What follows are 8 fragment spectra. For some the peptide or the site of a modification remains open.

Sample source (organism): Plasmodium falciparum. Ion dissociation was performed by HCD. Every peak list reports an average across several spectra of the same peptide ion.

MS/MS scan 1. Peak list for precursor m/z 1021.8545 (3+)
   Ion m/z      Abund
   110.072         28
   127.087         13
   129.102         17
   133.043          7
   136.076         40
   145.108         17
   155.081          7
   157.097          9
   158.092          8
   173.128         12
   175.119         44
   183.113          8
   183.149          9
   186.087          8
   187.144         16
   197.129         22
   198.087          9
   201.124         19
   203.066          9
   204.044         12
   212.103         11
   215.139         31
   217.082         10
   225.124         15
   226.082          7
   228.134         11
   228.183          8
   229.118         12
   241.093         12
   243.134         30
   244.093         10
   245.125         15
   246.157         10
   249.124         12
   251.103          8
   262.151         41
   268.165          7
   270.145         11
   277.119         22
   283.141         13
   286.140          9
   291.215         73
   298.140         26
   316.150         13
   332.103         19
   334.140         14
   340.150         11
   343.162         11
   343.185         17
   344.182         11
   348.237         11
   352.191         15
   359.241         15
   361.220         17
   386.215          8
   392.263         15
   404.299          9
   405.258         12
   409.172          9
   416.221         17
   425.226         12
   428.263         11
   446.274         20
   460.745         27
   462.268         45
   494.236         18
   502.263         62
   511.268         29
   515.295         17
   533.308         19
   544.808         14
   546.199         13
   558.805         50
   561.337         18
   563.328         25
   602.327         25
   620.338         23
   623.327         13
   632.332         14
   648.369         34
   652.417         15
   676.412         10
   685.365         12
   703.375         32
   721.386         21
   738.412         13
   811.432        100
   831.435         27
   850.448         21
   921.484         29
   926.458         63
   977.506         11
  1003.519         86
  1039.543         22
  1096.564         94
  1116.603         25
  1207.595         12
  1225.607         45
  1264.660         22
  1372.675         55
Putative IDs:
1. [iTRAQ4plex]-TLSSSTQATIEIDSLFEGIDYSVTVSR - 0.99
Chemical formula: C130[13C]3H215N32[15N]O49
Order not shown by the fragments: Q7-L15
Assigned peaks: {"y1": 175.119, "y2": 262.151, "y3": 361.220, "y4": 462.268, "y5": 561.337, "y6": 648.369, "y7": 811.432, "y8": 926.458, "y9": 1039.543, "y10": 1096.564, "y11": 1225.607, "y12": 1372.675, "b1": 246.157, "b2": 359.241, "b3": 446.274, "b4": 533.308, "b5": 620.338, "b6": 721.386, "y1-17": 158.092, "y2-17": 245.125, "y9-18^2": 511.268, "y11-18": 1207.595, "b3-18": 428.263, "b4-18": 515.295, "b5-18": 602.327, "b6-18": 703.375, "b7-18": 831.435, "b9-18": 1003.519, "b10-18": 1116.603, "LS-28 internal": 173.128, "LS-18 internal": 183.113, "TI-28 internal": 187.144, "TI-18 internal": 197.129, "LS internal": 201.124, "DS internal": 203.066, "TI internal": 215.139, "IE-18 internal": 225.124, "ID internal": 229.118, "IE internal": 243.134, "FE-28 internal": 249.124, "YS internal": 251.103, "FE internal": 277.119, "GID internal": 286.140, "IDS-18 internal": 298.140, "IDS internal": 316.150, "FEG internal": 334.140, "TIE internal": 344.182, "Imm-Y": 136.076, "whole tag": 145.108}

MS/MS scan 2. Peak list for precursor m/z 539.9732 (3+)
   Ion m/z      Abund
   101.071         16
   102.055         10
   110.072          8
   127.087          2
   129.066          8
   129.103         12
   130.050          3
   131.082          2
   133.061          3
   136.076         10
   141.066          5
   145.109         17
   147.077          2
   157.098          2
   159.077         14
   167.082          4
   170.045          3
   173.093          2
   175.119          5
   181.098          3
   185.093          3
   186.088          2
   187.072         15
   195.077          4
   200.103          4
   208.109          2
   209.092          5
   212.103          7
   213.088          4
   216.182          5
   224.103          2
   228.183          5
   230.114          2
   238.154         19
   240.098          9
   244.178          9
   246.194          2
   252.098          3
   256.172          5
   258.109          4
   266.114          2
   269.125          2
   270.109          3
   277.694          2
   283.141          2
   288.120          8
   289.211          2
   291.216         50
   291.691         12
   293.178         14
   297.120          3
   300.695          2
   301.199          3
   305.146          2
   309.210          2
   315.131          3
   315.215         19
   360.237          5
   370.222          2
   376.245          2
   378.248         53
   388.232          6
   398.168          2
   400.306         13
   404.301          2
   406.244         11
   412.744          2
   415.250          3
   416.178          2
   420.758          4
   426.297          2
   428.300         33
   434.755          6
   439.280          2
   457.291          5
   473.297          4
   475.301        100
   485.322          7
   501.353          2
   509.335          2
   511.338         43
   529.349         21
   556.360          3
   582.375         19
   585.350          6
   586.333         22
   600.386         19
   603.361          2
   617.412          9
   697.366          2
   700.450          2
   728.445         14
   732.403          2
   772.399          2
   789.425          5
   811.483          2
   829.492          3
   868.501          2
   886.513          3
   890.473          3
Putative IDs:
1. [iTRAQ4plex]-VALTAQTGEQPSK[iTRAQ4plex] - 0.99
Chemical formula: C64[13C]6H120N18[15N]2O23
Order not shown by the fragments: none
Assigned peaks: {"y1": 291.216, "y2": 378.248, "y3": 475.301, "y3^2": 238.154, "y4": 603.361, "y5": 732.403, "y6": 789.425, "y7": 890.473, "b1": 244.178, "b2": 315.215, "b3": 428.300, "b4": 529.349, "b5": 600.386, "b6": 728.445, "b7": 829.492, "b8": 886.513, "y2-18": 360.237, "y3-18": 457.291, "y4-18": 585.350, "y4-17": 586.333, "y4-18^2": 293.178, "y6-17": 772.399, "b4-18": 511.338, "b5-18": 582.375, "b7-18": 811.483, "b8-18": 868.501, "a1": 216.182, "a3": 400.306, "a4": 501.353, "a6": 700.450, "TG-28 internal": 131.082, "TG-18 internal": 141.066, "PS-28 internal": 157.098, "TG internal": 159.077, "PS-18 internal": 167.082, "TA internal": 173.093, "PS internal": 185.093, "GE internal": 187.072, "AQ internal": 200.103, "QT-18 internal": 212.103, "QT internal": 230.114, "EQ-18 internal": 240.098, "EQ internal": 258.109, "TGE-18 internal": 270.109, "TGE internal": 288.120, "GEQ-18 internal": 297.120, "GEQ internal": 315.131, "QTGE internal": 416.178, "Imm-Q": 101.071, "Imm-E": 102.055, "whole tag": 145.109}

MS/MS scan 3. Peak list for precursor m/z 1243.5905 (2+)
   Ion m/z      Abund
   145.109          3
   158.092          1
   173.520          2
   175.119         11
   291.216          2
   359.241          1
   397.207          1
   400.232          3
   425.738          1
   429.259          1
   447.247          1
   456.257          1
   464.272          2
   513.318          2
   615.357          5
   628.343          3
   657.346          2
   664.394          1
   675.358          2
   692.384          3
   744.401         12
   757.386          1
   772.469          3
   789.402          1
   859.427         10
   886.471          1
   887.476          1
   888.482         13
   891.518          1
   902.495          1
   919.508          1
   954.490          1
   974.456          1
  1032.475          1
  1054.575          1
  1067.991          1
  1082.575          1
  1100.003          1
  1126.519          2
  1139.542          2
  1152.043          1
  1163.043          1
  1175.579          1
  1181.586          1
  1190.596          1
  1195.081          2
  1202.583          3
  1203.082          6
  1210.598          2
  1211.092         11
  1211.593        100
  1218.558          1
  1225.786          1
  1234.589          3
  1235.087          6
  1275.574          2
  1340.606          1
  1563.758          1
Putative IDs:
1. [iTRAQ4plex]-YRVENLYEGPM[Oxidation]DDEAANAIR - 0.99
Chemical formula: C103[13C]3H164N29[15N]O37S
Order not shown by the fragments: Y1-R2, V3-E4, N5-L6, G9-M11, A15-N17
Assigned peaks: {"y1": 175.119, "y3": 359.241, "y6": 615.357, "y7": 744.401, "y8": 859.427, "y9": 974.456, "y12": 1275.574, "b2": 464.272, "b4": 692.384, "b6": 919.508, "b7": 1082.575, "b18^2": 1100.003, "y1-17": 158.092, "y4-17": 456.257, "y13-64": 1340.606, "b2-17": 447.247, "b4-17": 675.358, "b5-17": 789.402, "b6-17": 902.495, "b12-64": 1563.758, "a4": 664.394, "a6": 891.518, "a7": 1054.575, "prec-64^2": 1211.593, "prec-18^2": 1234.589, "prec-17^2": 1235.087, "whole tag": 145.109}

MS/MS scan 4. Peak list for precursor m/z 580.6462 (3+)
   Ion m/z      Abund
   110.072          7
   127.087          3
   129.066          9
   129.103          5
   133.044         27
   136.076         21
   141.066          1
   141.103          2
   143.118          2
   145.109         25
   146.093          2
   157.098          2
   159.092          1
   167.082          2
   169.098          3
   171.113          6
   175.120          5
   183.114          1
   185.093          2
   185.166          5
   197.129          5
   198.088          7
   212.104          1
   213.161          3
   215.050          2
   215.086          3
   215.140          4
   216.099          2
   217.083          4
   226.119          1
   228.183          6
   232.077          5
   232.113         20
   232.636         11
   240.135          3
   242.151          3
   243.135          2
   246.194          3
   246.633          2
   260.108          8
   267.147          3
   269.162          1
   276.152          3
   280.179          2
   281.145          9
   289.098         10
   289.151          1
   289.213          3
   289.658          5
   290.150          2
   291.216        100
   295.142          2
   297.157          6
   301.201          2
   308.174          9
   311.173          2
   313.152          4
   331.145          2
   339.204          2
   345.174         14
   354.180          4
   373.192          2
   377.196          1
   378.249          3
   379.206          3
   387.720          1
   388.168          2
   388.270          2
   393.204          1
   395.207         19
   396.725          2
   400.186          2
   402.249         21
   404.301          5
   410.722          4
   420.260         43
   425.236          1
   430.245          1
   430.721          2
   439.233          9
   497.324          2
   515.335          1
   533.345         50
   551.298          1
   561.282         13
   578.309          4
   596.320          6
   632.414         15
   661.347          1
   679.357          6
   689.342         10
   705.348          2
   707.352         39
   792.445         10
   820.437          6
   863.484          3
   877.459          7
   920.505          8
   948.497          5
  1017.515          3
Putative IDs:
1. [iTRAQ4plex]-YSPSQIGAC[Carbamidomethyl]VLEK[iTRAQ4plex] - 0.99
Chemical formula: C71[13C]6H126N18[15N]2O23S
Order not shown by the fragments: P3-Q5
Assigned peaks: {"y1": 291.216, "y2": 420.260, "y3": 533.345, "y4": 632.414, "y5": 792.445, "y5^2": 396.725, "y6": 863.484, "y7": 920.505, "b1": 308.174, "b2": 395.207, "b5": 707.352, "b6": 820.437, "b7": 877.459, "b8": 948.497, "y2-18": 402.249, "y3-18": 515.335, "y5-18^2": 387.720, "b2-18": 377.196, "b4-18": 561.282, "b5-18": 689.342, "a1": 280.179, "a5": 679.357, "GA internal": 129.066, "IG-28 internal": 143.118, "SP-28 internal": 157.098, "SP-18 internal": 167.082, "IG internal": 171.113, "SP internal": 185.093, "VL-28 internal": 185.166, "SQ-18 internal": 198.088, "VL internal": 213.161, "LE-28 internal": 215.140, "SQ internal": 216.099, "AC[Carbamidomethyl] internal": 232.077, "C[Carbamidomethyl]V-28 internal": 232.113, "QI internal": 242.151, "LE internal": 243.135, "C[Carbamidomethyl]V internal": 260.108, "GAC[Carbamidomethyl] internal": 289.098, "PSQ-18 internal": 295.142, "PSQ internal": 313.152, "AC[Carbamidomethyl]V internal": 331.145, "C[Carbamidomethyl]VL internal": 373.192, "GAC[Carbamidomethyl]V internal": 388.168, "SPSQ internal": 400.186, "Imm-C(cam)": 133.044, "Imm-Y": 136.076, "whole tag": 145.109}

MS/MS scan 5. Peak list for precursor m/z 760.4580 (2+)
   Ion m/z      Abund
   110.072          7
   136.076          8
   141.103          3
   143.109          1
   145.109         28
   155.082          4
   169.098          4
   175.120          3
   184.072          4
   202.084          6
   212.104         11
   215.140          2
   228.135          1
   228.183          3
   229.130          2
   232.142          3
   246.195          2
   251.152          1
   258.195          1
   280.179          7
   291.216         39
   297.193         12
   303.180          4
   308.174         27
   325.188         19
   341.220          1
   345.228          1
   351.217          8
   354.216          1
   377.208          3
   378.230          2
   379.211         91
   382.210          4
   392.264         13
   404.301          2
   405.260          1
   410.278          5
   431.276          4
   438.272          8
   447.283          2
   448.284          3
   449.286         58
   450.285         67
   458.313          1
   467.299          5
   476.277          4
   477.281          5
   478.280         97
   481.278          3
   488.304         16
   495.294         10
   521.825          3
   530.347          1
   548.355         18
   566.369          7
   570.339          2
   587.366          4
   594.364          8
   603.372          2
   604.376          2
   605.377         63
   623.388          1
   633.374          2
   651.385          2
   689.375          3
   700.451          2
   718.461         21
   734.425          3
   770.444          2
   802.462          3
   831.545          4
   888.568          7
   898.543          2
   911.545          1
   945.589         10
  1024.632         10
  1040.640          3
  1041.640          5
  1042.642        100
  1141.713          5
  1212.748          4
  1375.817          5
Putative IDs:
1. [iTRAQ4plex]-YAVPGGLIGVGTK[iTRAQ4plex] - 0.99
Chemical formula: C65[13C]6H118N16[15N]2O18
Order not shown by the fragments: none
Assigned peaks: {"y1": 291.216, "y2": 392.264, "y3": 449.286, "y4": 548.355, "y5": 605.377, "y6": 718.461, "y7": 831.545, "y8": 888.568, "y9": 945.589, "y10": 1042.642, "y10^2": 521.825, "y11": 1141.713, "y12": 1212.748, "b1": 308.174, "b2": 379.211, "b3": 478.280, "b6": 689.375, "b7": 802.462, "y3-18": 431.276, "y4-18": 530.347, "y5-18": 587.366, "y6-18": 700.451, "y10-18": 1024.632, "a1": 280.179, "a2": 351.217, "a3": 450.285, "PG internal": 155.082, "PGG internal": 212.104, "GGL internal": 228.135, "AVPG internal": 325.188, "GGLI internal": 341.220, "PGGLI internal": 438.272, "PGGLIG internal": 495.294, "Imm-Y": 136.076, "whole tag": 145.109}

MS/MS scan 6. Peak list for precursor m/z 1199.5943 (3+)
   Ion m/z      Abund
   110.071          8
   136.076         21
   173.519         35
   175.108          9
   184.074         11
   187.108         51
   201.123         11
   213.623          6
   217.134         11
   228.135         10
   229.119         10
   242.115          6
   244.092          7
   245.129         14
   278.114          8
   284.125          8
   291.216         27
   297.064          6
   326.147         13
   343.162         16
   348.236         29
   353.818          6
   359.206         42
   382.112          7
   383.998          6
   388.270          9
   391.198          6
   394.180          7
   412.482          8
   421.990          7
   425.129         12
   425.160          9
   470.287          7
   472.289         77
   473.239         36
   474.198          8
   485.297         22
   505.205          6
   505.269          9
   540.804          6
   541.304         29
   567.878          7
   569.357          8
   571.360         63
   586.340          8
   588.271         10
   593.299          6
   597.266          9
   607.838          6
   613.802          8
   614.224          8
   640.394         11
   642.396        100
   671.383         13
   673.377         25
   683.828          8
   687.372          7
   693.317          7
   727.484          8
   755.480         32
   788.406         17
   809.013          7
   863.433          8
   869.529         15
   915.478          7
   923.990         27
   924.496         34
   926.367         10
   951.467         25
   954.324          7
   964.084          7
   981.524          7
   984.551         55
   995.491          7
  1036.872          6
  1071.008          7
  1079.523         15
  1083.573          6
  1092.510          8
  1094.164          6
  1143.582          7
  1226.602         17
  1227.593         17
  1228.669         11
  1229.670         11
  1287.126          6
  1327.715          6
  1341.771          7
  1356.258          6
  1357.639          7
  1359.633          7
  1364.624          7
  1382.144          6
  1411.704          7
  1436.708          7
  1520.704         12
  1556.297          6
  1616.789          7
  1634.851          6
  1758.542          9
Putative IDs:
1. [iTRAQ4plex]-VDIVAINDPFIDLNYMVYMFQYDSTHGK[iTRAQ4plex] - 0.99
Chemical formula: C160[13C]6H246N36[15N]2O47S2
Order not shown by the fragments: V1-D2, P9-F10, L13-V17
Assigned peaks: {"y1": 291.216, "y2": 348.236, "y3": 485.297, "y4": 586.340, "y5": 673.377, "y6": 788.406, "y7": 951.467, "y8": 1079.523, "y9": 1226.602, "y9^2": 613.802, "y10": 1357.639, "y11": 1520.704, "y16^2": 1071.008, "y21^2": 1364.624, "b2": 359.206, "b3": 472.289, "b4": 571.360, "b5": 642.396, "b6": 755.480, "b7": 869.529, "b8": 984.551, "b10": 1228.669, "b11": 1341.771, "b26-17^2": 1616.789, "a6": 727.484, "DI-28 internal": 201.123, "PF-28 internal": 217.134, "IN internal": 228.135, "DI internal": 229.119, "PF internal": 245.129, "NY internal": 278.114, "STH internal": 326.147, "IND internal": 343.162, "LNY internal": 391.198, "YMV internal": 394.180, "DPFI internal": 473.239, "NDPF internal": 474.198, "Imm-H": 110.071, "Imm-Y": 136.076, "y9 13C": 1227.593, "b10 13C": 1229.670}

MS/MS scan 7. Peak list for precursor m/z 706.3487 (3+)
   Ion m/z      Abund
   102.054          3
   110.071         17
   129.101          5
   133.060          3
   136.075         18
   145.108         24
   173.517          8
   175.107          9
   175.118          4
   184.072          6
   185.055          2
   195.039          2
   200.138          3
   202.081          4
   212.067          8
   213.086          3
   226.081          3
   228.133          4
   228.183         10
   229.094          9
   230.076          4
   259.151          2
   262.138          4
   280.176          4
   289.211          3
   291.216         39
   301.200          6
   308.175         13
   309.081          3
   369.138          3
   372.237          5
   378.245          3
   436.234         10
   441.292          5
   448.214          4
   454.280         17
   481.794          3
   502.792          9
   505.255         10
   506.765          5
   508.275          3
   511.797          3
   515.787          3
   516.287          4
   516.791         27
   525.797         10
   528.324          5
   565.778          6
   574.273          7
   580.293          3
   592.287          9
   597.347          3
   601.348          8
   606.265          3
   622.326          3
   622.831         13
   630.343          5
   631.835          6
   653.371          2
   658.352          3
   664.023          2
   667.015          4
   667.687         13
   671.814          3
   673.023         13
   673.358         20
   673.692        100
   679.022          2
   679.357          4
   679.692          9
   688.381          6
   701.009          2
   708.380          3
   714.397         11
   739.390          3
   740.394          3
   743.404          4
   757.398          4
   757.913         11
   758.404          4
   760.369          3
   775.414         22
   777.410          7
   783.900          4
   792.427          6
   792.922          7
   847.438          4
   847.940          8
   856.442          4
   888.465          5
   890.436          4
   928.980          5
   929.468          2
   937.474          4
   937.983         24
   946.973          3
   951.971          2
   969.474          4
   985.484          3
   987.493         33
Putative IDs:
1. [iTRAQ4plex]-YQS[Phospho]SPAK[iTRAQ4plex]PDSSFYK[iTRAQ4plex] - 0.50
2. [iTRAQ4plex]-YQSS[Phospho]PAK[iTRAQ4plex]PDSSFYK[iTRAQ4plex] - 0.50
Same sequence; the site is what is uncertain.
Assigned peaks for the first candidate: {"y1": 291.216, "y2": 454.280, "y3": 601.348, "y4": 688.381, "y5": 775.414, "y6": 890.436, "y7": 987.493, "y8^2": 630.343, "y10^2": 714.397, "y11^2": 757.913, "b1": 308.175, "b2": 436.234, "b7^2": 565.778, "b9^2": 671.814, "y5-18": 757.398, "y7-18": 969.474, "y12-98^2": 792.427, "y13-98^2": 856.442, "b3-98": 505.255, "b4-98": 592.287, "b6-98": 760.369, "b7-98^2": 516.791, "b9-98^2": 622.831, "a1": 280.176, "prec-98^3": 673.692, "PD internal": 213.086, "PAK[iTRAQ4plex] internal": 441.292, "SPAK[iTRAQ4plex] internal": 528.324, "PAK[iTRAQ4plex]PD internal": 653.371, "Imm-Y": 136.075, "whole tag": 145.108, "y11^2 13C": 758.404, "y12-98^2 13C": 792.922}

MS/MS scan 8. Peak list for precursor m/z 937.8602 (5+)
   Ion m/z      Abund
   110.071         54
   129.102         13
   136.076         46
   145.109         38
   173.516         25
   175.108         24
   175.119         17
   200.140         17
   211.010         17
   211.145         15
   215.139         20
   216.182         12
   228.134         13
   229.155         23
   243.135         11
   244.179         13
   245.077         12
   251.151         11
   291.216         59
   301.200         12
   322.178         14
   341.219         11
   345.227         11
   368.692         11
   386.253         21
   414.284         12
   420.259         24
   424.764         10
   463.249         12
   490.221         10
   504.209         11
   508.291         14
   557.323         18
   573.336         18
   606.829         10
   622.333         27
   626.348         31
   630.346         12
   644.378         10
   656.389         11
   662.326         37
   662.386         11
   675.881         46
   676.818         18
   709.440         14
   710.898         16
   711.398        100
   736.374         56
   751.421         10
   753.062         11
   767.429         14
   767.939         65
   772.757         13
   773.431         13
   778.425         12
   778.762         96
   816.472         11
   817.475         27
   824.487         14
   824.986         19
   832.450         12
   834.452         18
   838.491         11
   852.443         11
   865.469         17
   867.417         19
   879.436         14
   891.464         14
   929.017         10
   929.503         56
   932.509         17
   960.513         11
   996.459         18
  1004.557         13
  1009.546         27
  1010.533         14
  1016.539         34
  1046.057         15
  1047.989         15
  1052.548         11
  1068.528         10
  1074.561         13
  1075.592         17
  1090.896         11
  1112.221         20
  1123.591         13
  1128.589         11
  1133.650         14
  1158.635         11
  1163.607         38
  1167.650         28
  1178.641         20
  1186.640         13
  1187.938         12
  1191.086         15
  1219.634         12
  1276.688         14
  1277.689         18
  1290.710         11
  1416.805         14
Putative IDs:
1. [iTRAQ4plex]-YSLNNMEENINILK[iTRAQ4plex]NEGDLVAQK[iTRAQ4plex]EEFEYDENM[Oxidation]EK[iTRAQ4plex] - 0.60
Assigned peaks: {"y1": 291.216, "y2": 420.259, "b3": 508.291, "b4": 622.333, "b5": 736.374, "b6": 867.417, "b7": 996.459, "Imm-Y": 136.076, "whole tag": 145.109}